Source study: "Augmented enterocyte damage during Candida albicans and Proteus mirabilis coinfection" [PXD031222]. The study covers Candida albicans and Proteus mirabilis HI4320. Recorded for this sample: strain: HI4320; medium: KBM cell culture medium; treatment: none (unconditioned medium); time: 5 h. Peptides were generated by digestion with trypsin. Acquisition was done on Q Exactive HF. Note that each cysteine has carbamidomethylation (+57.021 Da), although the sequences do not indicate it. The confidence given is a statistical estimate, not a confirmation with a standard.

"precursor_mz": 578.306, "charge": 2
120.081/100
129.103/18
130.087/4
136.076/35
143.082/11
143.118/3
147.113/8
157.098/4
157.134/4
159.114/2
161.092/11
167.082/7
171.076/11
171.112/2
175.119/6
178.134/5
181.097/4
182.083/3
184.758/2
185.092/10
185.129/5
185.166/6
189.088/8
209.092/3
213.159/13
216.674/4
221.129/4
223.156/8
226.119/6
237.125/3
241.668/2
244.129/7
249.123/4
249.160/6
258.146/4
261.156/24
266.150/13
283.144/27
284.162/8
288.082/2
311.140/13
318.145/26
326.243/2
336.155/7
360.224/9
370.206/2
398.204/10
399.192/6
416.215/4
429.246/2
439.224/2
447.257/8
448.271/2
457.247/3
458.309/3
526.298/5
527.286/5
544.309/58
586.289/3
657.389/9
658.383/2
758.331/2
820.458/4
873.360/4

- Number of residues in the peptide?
  Number of residues: 10.

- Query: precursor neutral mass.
  Result 1154.597 Da; calc: (m/z − 1.00728) × 2.

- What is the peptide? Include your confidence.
  STFYIPSVNK [confident, 99%]

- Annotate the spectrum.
  y1	147.11
y2	261.16
y3	360.22
y4	447.26
y5	544.31
y6	657.39
y7	820.46
b2	189.09
b3	336.16
y1-H2O	129.10
y1-NH3	130.09
y2-NH3	244.13
y4-H2O	429.25
y5-H2O	526.30
y5-NH3	527.29
b2-H2O	171.08
b3-H2O	318.15
a2	161.09
int PS-CO	157.10
int PS-H2O	167.08
int PS	185.09
int TF-CO	221.13
int TF	249.12
int PSV-H2O	266.15
int FY-CO	283.14
int PSV	284.16
int FY	311.14
int PSVN	398.20
immonium F	120.08
immonium Y	136.08

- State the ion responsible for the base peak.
  m/z 120.081 corresponds to immonium F, i.e. the immonium ion of phenylalanine.

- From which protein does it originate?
  Probable alcohol dehydrogenase (PMI0657, B4ESZ6, Proteus mirabilis), residues 4 to 13.